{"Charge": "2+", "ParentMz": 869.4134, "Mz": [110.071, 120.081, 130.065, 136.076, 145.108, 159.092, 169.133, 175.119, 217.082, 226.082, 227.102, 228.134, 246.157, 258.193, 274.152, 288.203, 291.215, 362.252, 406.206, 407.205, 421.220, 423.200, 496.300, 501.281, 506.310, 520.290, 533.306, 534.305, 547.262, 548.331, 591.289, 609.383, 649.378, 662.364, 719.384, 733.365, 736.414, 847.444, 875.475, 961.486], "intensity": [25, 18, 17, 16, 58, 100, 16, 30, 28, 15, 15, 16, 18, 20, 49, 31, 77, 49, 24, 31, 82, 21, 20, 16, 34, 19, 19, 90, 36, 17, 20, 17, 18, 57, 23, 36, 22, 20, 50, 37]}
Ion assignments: 274.152 b(1) +[+144.1021]-E | 421.220 b(2) +F | 534.305 b(3) +I | 662.364 b(4) +Q | 719.384 b(5) +G | 847.444 b(6) +Q | 961.486 b(8) +GG | 217.082 y(2)-H2O | 246.157 a(1) | 506.310 a(3) | 228.134 int. NL | 120.081 imm F | 159.092 imm W | 145.108 cleaved tag
First choice: [+144.1021]-EFIQGQGGWENLES (confidence 0.99)
Modified residues: an iTRAQ 4-plex tag on the N-terminus
Formula: C74[13C]3H112N19[15N]O26
Calculated monoisotopic mass: 1736.8128 Da
Mass error: -0.3 ppm
Share of listed intensity explained: 48%
Bonds covered: 7 of 13
Source protein: Bcl-2-like protein 15 (Bcl2l15, Q08ED0)
Neutral mass: 1736.812 Da
Residues whose order the peaks leave open: W9-S14

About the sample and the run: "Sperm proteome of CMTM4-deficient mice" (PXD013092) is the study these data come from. Organism: Mus musculus. The sample: material: sperm; itraq mix: Cmtm4 knockout and wild type. The digestion used trypsin. Analysis was carried out on Q Exactive.